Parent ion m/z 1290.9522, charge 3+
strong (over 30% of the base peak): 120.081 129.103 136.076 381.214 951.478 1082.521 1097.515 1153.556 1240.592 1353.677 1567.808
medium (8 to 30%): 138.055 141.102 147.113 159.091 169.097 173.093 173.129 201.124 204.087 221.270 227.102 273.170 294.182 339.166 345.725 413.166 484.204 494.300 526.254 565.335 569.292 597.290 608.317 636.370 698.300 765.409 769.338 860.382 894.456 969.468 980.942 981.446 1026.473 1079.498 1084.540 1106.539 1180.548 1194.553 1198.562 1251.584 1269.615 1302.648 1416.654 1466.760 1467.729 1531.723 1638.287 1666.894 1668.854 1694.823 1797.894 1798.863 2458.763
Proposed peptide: APEGELGDSLQTAFDEGKDLMVTIISAMGEEAAISFK, fairly high, 90%
Mods: none; Error: -6.3 ppm; Intensity explained: 71%; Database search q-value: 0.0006; Protein match: Eukaryotic translation initiation factor 5A-1 (HYP2, P23301); Protein positions: 115-151; Observed mass: 3869.835 Da; Residues whose order the peaks leave open: A1-P2, E3-E5, G7-D8, S9-Q11, A13-D19, L20-V22
Peak annotations: 1240.592 -> y12, 1353.677 -> y13, 951.478 -> y9, 1153.556 -> y11, 1082.521 -> y10, 120.081 -> F immonium, 1567.808 -> y15, 381.214 -> y3, 1097.515 -> b11, 129.103 -> y1-H2O, 484.204 -> b5, 227.102 -> int(PE), 1466.760 -> y14, 597.290 -> b6, 494.300 -> y4, 769.338 -> b8, 413.166 -> int(PEGE), 1194.553 -> b23-NH3++, 201.124 -> int(SL), 981.446 -> b19++ M+1, 1180.548 -> b12-H2O, 565.335 -> y5, 569.292 -> a6, 294.182 -> y2, 636.370 -> y6, 169.097 -> b2, 1198.562 -> b12, 147.113 -> y1, 765.409 -> y7, 141.102 -> a2, 173.129 -> int(SL-CO), 1251.584 -> b13-H2O, 173.093 -> int(TA), 980.942 -> b19++, 894.456 -> y8, 526.254 -> int(PEGEL), 1079.498 -> b11-H2O

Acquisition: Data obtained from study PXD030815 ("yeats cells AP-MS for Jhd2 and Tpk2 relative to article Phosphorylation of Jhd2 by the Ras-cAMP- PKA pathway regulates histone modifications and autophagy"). The origin of the sample is Saccharomyces cerevisiae. The sample: material: affinity-purified protein complexes from cell lysate; medium: YPD rich medium; time: grown to OD600 1.0; extract: anti-FLAG or IgG bead affinity purification, on-bead trypsin digest. The enzyme used for digestion was trypsin. Instrument = Q Exactive HF; fragmentation = HCD.